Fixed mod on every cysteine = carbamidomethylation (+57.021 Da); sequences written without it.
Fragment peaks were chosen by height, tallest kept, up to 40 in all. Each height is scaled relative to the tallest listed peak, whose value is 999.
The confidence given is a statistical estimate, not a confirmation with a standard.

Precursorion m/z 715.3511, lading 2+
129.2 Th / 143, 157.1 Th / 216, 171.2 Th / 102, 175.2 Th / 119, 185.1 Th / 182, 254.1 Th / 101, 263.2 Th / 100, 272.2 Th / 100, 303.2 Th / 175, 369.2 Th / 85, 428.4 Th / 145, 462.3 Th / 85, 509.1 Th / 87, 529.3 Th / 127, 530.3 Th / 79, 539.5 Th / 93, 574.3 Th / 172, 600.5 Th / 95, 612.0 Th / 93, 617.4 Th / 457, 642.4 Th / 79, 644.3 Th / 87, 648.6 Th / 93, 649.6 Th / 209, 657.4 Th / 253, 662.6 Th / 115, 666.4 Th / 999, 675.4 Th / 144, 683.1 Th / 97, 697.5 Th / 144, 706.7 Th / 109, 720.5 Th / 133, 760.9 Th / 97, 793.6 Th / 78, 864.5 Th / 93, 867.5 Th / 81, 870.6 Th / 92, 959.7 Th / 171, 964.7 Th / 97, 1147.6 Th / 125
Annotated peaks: nothing assigned
Peptide: unknown

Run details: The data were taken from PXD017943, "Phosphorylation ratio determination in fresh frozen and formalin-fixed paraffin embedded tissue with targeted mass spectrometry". Species of origin: Homo sapiens. Experimental condition: material: formalin-fixed paraffin-embedded brain tissue; clinical group: glioblastoma multiforme. Note that the instrument was Orbitrap Fusion Lumos. MS2 resolution: low (0.5 m/z tolerance).